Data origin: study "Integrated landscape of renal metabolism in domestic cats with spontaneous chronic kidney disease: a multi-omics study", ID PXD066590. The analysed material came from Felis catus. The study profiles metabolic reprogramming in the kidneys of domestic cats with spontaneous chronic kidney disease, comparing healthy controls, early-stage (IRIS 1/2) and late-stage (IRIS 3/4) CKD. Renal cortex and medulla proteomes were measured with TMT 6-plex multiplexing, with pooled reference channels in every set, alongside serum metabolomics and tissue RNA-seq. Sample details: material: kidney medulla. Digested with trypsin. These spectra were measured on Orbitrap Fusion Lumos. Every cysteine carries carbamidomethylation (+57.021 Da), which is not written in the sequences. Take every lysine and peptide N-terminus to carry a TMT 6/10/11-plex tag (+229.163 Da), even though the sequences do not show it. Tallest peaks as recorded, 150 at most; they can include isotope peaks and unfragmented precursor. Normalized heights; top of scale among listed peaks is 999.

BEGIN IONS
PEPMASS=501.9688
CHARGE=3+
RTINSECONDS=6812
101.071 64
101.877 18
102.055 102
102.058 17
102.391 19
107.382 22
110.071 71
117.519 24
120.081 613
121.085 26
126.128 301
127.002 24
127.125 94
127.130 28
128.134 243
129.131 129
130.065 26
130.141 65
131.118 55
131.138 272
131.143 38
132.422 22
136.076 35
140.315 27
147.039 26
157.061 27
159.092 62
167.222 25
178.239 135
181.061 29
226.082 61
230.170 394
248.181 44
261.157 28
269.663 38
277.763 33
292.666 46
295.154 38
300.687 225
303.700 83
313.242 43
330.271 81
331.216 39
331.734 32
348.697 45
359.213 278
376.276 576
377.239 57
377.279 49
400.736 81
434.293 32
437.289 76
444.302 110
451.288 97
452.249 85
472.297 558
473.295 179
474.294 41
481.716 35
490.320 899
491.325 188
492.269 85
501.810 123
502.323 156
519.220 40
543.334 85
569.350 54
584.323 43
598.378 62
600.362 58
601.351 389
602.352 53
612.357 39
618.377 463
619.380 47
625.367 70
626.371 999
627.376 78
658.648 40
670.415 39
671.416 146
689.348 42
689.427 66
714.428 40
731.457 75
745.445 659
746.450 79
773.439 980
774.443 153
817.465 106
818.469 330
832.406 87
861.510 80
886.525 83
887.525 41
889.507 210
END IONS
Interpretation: ELPGFLQNK (confidence 99%)
PTMs: only the fixed ones
Molecular formula: C64[13C]8H116N14[15N]2O18
Calculated mass: 1502.8863 Da
Mass error: -1.1 ppm
Share of listed intensity explained: 72%
Cleavages seen: 8 of 8
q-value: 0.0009
Stretches of unproven order: none
Matched peaks: y(1) = 376.28, y(2) = 490.32, y(3) = 618.38, y(4) = 731.46, b(1) = 359.21, b(2) = 472.30, b(3) = 569.35, b(4) = 626.37, b(5) = 773.44, b(6) = 886.53, y(2)-NH3 = 473.30, y(3)-NH3 = 601.35, y(4)-NH3 = 714.43, y(5)-NH3 = 861.51, a(1) = 331.22, a(2) = 444.30, a(4) = 598.38, a(5) = 745.45, imm Q = 101.07, imm E = 102.06, imm F = 120.08, intact tag = 230.17, tag reporter = 126.13, tag reporter = 127.13, tag reporter = 127.13, tag reporter = 128.13, tag reporter = 129.13, tag reporter = 130.14, tag reporter = 131.14, tag reporter = 131.14, imm F isotope = 121.09, y(1) isotope = 377.28, y(2)-NH3 isotope = 474.29, y(2) isotope = 491.33, y(3)-NH3 isotope = 602.35, y(3) isotope = 619.38, b(4) isotope = 627.38, a(5) isotope = 746.45, b(5) isotope = 774.44, b(6) isotope = 887.53